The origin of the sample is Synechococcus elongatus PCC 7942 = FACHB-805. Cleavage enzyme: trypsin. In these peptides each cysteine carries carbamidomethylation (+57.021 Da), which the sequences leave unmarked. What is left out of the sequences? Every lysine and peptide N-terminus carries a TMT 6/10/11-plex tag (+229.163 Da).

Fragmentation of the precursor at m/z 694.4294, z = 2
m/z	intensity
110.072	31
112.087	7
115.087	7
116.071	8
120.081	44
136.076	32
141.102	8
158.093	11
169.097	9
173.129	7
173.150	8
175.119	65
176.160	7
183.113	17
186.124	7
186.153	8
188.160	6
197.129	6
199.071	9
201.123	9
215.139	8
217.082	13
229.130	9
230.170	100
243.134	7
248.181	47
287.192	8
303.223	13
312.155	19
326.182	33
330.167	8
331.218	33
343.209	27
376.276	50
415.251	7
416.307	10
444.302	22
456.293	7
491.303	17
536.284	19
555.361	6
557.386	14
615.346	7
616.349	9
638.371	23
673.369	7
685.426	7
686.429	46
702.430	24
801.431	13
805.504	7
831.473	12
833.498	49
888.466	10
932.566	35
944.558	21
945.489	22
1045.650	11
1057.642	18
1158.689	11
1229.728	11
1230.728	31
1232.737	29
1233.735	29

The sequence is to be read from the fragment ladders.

Given a precursor m/z of 694.4294 and a charge of 2+, the neutral mass equals 1386.844 Da.

The y ladder begins at 19.018 (water plus a proton) and is read from the C-terminus:
y1 175.119: +156.101 = R
y3 343.209: +168.090 = perhaps A + P (order unknown)
y4 456.293: +113.084 = L/I
y5 555.361: +99.068 = V
y6 702.430: +147.069 = F
y7 831.473: +129.043 = E
y8 944.558: +113.085 = L/I
y9 1057.642: +113.084 = L/I
Whole peptide (MH+) minus the last y ion: 330.21 = T with the terminal +229.16

The b series is read from the N-terminus and starts from a proton (1.007):
b1 331.218: +330.211 = T with the terminal +229.16
b2 444.302: +113.084 = L/I
b3 557.386: +113.084 = L/I
b4 686.429: +129.043 = E
b5 833.498: +147.069 = F
b6 932.566: +99.068 = V
b7 1045.650: +113.084 = L/I
Last b ion to whole peptide (MH+, less water): 324.19 = a gap that this step does not resolve

These steps get as far as TLLEFVL[168.090]R, leaving the gaps open. Each L may be isoleucine.

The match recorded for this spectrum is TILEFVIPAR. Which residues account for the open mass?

PA accounts for the 168.090 gap (calc. 168.090).
The whole peptide comes to 1386.844 Da, against 1386.844 measured.

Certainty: confident
Ions assigned:
- 112.087: imm R-NH3
- 120.081: imm F
- 141.102: internal PA-CO
- 158.093: y1-NH3
- 169.097: internal PA
- 175.119: y1
- 215.139: internal LE-CO
- 229.130: y2-NH3
- 230.170: intact tag
- 243.134: internal LE
- 303.223: a1
- 326.182: y3-NH3
- 331.218: b1
- 343.209: y3
- 416.307: a2
- 444.302: b2
- 456.293: y4
- 555.361: y5
- 557.386: b3
- 685.426: precursor-H2O 2+
- 686.429: b4
- 702.430: y6
- 805.504: a5
- 831.473: y7
- 833.498: b5
- 932.566: b6
- 944.558: y8
- 1045.650: b7
- 1057.642: y9